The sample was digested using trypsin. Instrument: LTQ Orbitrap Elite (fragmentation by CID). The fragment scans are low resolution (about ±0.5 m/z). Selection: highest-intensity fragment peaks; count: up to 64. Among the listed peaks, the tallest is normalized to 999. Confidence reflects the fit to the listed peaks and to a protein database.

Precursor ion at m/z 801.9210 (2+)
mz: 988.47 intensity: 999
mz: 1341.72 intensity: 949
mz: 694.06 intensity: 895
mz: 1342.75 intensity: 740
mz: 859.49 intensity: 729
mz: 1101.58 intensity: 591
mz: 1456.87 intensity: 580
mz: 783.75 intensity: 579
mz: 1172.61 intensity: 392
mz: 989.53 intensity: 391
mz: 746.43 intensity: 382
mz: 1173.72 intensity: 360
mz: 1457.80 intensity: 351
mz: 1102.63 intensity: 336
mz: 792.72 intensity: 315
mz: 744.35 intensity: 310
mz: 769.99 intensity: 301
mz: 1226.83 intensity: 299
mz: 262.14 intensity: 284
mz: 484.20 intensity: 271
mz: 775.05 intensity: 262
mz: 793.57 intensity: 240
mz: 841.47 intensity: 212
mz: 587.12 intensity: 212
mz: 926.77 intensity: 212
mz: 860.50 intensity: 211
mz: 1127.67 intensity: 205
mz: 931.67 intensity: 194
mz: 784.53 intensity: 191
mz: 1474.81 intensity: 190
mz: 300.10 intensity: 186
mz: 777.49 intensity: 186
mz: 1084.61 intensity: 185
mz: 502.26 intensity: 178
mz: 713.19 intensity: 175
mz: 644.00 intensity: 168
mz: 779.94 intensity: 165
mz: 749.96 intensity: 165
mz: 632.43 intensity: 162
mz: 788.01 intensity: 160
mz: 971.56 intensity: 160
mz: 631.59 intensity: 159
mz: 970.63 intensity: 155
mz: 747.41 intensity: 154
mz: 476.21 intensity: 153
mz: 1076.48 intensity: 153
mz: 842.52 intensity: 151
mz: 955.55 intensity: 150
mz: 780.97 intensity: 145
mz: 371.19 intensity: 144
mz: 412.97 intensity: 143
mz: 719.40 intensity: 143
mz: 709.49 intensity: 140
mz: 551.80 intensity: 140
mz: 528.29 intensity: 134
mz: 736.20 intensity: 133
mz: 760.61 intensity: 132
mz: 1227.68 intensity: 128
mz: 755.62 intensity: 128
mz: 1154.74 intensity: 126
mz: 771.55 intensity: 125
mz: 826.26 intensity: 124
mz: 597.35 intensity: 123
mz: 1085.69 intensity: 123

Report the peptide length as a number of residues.
Peptide length = 14 residues.

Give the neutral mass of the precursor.
1601.827 Da [(m/z − 1.00728) × 2].

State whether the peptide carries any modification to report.
No.

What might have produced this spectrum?
SETLALEINRVDDK (confident)

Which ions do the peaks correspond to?
y2 at 262.14, b3-H2O at 300.10, y4 at 476.21, b5-H2O at 484.20, b5 at 502.26, y10²⁺ at 587.12, b6-H2O at 597.35, y5 at 632.43, y12²⁺ at 694.06, b7 at 744.35, y6 at 746.43, y6 13C at 747.41, precursor-H2O²⁺ at 792.72, y7-H2O at 841.47, y7 at 859.49, y7 13C at 860.50, b9 at 971.56, y8 at 988.47, y8 13C at 989.53, y9-NH3 at 1084.61, y9-NH3 13C at 1085.69, y9 at 1101.58, y9 13C at 1102.63, b10 at 1127.67, y10 at 1172.61, y10 13C at 1173.72, b11 at 1226.83, b11 13C at 1227.68, b12 at 1341.72, b12 13C at 1342.75, b13 at 1456.87, b13 13C at 1457.80

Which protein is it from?
Isoleucine--tRNA ligase (ileS, A0A9X8WQD8), residues 1006 to 1019.

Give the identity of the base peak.
The ion observed at m/z 988.47 is y8. It represents the last 8 residues (EINRVDDK), charge 1+.

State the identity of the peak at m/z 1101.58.
mz=1101.58; ion=y9; description=the last 9 residues (LEINRVDDK), charge 1+

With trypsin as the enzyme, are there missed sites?
Cleavage did not occur after R10; the total is 1.